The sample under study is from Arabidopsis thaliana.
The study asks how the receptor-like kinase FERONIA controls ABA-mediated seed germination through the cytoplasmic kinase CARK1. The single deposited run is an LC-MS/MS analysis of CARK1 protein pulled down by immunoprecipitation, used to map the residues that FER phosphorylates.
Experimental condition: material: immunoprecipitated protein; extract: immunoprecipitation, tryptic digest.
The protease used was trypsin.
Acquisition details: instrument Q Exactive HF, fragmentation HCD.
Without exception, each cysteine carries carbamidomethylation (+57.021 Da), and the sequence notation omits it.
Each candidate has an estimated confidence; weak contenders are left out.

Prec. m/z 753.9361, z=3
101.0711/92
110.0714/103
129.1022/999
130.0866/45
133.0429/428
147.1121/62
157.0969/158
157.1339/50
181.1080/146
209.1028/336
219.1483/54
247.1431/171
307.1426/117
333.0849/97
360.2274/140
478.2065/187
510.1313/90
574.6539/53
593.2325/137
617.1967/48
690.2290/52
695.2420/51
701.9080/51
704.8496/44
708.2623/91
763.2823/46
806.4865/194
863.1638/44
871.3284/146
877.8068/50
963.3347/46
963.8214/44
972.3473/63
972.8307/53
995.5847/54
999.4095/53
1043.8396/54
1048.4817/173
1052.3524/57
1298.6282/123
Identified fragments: 147.1121 = y1; 307.1426 = y2; 478.2065 = y4; 593.2325 = y5; 708.2623 = y6; 871.3284 = y7; 999.4095 = y8; 763.2823 = y12^2+; 972.3473 = y16^2+; 1052.3524 = y17^2+; 701.9080 = y17^3+; 157.0969 = b2; 695.2420 = b12^2+; 130.0866 = y1-NH3; 877.8068 = y14-NH3^2+; 963.3347 = y16-H2O^2+; 963.8214 = y16-NH3^2+; 1043.8396 = y17-NH3^2+; 129.1022 = a2; 333.0849 = internal-CGD; 133.0429 = imm(C(cam))
Putative peptide: GVCGDMDMDEIKYDDGNCK + a calcium ion in place of two protons (+37.947 Da) (site open) [very likely]